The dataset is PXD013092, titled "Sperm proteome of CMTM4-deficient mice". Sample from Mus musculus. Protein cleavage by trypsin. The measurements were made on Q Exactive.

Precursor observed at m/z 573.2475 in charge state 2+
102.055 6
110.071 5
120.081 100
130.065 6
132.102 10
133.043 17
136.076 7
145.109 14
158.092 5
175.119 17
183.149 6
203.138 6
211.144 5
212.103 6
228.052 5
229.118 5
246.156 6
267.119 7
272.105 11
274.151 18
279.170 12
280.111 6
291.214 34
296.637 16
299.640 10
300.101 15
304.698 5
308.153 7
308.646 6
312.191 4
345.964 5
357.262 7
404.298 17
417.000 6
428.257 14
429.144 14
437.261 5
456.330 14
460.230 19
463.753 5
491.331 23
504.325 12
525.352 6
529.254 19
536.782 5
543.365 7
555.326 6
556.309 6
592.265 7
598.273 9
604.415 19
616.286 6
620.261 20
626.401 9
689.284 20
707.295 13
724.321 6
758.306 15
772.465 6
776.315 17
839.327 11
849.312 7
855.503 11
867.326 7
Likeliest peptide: [+144.1021]-EWC[+57.0215]SC[+57.0215]FL (prob. 98%)
Modifications: an iTRAQ 4-plex tag on the N-terminus, carbamidomethylation on C3 and carbamidomethylation on C5
Molecular formula: C48[13C]3H72N11[15N]O14S2
Precursor error: +0.1 ppm
Intensity explained: 38%
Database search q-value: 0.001
Species: Mus musculus
Order not shown by the fragments: none
Explained peaks: immonium F (120.081), b4-18 (689.284), b3 (620.261), b2 (460.230), b1 (274.151), immonium C(cam) (133.043), cleaved tag (145.109), b4 (707.295), y2 (279.170), a5 (839.327), y1 (132.102), a3 (592.265), b5-18 (849.312), b5 (867.326), a1 (246.156), immonium E (102.055)